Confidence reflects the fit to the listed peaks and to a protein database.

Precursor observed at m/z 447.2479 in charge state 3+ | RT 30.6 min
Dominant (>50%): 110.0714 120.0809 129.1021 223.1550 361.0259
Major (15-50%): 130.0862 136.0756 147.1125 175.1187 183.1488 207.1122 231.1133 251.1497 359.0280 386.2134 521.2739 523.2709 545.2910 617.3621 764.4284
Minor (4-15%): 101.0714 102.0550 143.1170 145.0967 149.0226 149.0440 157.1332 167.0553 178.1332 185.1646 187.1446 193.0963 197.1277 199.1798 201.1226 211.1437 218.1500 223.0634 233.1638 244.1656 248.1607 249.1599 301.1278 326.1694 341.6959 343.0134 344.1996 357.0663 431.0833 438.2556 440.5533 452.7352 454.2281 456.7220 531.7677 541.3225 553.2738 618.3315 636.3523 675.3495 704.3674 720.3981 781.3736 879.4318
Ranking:
#1 HIPLDQLHPNR - secure
Molecular formula: C59H94N20O16
Theoretical neutral mass: 1338.7157 Da
Taxon: Nasonia vitripennis
Measured neutral mass: 1338.722 Da
Peak assignments:
| m/z | ion |
|---|---|
| 223.1550 | a(2) |
| 110.0714 | Imm-H |
| 251.1497 | b(2) |
| 175.1187 | y(1) |
| 386.2134 | y(3) |
| 545.2910 | y(9)++ |
| 523.2709 | y(4) |
| 101.0714 | Imm-Q |
| 879.4318 | y(7) |
| 326.1694 | int(PLD) |
| 704.3674 | b(6) |
| 636.3523 | y(5) |
| 454.2281 | int(PLDQ) |

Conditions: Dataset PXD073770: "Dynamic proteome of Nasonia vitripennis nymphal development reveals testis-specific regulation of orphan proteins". The sample derives from Nasonia vitripennis. Peptides were generated by digestion with trypsin. Instrument used: Q Exactive HF.